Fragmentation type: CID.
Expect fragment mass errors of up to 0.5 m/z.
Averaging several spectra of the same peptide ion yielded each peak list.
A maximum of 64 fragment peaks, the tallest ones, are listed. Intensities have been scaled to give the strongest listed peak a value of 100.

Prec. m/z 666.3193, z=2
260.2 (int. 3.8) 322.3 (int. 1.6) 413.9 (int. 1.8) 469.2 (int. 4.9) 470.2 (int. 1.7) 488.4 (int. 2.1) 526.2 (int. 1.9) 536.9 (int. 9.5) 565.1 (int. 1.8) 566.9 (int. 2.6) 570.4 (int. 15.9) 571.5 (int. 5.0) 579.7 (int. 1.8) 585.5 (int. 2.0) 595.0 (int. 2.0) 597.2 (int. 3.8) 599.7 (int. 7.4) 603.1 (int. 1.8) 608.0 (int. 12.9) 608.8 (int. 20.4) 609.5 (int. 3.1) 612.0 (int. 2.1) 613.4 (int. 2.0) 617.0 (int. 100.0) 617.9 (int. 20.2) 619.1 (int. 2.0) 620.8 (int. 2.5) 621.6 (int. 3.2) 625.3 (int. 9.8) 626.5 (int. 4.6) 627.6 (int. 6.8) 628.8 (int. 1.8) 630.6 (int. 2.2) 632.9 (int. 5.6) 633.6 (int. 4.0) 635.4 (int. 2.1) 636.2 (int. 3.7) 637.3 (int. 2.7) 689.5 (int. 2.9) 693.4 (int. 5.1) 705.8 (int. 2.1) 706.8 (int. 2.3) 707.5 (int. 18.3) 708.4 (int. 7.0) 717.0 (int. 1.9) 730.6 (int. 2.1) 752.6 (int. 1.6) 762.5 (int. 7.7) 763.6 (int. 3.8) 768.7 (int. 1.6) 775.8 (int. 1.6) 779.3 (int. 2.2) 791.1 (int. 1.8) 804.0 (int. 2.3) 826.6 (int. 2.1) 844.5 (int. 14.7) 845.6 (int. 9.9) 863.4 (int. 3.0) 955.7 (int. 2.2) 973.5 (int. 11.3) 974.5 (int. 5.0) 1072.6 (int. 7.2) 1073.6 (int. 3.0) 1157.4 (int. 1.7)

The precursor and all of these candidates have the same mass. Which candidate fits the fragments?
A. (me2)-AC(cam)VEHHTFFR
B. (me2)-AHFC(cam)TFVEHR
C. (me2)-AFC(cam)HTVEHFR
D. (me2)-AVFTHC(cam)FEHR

Best fit: A
The b and y ion matches total 16 for A, 3 for B, 4 for C and 4 for D.

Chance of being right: 99%
Marked peaks: 260.2 [b2] | 322.3 [y2] | 469.2 [y3] | 488.4 [b4] | 536.9 [y8^2] | 570.4 [y4] | 571.5 [y4 M+1] | 608.0 [y9-18^2] | 617.0 [y9^2] | 625.3 [b5] | 626.5 [b5 M+1] | 689.5 [y5-18] | 707.5 [y5] | 708.4 [y5 M+1] | 762.5 [b6] | 763.6 [b6 M+1] | 844.5 [y6] | 845.6 [y6 M+1] | 863.4 [b7] | 973.5 [y7] | 974.5 [y7 M+1] | 1072.6 [y8] | 1073.6 [y8 M+1]